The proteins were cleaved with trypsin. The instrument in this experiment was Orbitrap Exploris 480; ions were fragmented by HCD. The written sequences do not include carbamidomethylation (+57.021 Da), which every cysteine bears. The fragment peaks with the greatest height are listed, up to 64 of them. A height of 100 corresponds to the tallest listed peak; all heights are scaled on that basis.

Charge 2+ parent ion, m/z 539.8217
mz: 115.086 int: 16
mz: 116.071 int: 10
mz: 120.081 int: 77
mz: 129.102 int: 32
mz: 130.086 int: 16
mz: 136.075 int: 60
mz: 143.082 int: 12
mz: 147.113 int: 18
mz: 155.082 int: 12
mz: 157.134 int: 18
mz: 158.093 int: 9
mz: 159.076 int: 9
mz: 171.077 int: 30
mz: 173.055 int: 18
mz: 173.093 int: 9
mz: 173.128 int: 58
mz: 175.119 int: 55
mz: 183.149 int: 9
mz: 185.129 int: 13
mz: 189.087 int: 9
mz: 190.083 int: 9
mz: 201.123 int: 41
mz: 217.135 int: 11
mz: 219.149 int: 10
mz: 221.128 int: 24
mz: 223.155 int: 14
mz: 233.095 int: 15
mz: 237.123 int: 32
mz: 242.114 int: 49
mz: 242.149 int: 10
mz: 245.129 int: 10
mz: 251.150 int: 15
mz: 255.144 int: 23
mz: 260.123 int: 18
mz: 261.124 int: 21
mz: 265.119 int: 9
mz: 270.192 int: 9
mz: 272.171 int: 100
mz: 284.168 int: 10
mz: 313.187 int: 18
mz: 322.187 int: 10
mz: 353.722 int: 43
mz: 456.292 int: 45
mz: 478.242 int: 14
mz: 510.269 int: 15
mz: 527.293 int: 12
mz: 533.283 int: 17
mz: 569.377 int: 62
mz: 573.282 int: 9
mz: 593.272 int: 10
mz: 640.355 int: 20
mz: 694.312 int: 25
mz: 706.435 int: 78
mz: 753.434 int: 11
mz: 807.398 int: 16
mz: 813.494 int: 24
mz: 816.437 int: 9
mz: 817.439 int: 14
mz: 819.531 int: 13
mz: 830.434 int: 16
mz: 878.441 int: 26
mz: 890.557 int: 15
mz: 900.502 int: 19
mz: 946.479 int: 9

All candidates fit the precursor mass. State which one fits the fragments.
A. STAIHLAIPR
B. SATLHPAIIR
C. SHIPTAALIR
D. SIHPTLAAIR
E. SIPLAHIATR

The answer is A, STAIHLAIPR.

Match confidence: 0.99
Peak identities: 158.093 y1-NH3, 171.077 b2-H2O, 175.119 y1, 189.087 b2, 242.114 b3-H2O, 255.144 y2-NH3, 260.123 b3, 272.171 y2, 322.187 internal AIH, 353.722 y6(2+), 456.292 y4, 510.269 b5, 569.377 y5, 706.435 y6, 890.557 y8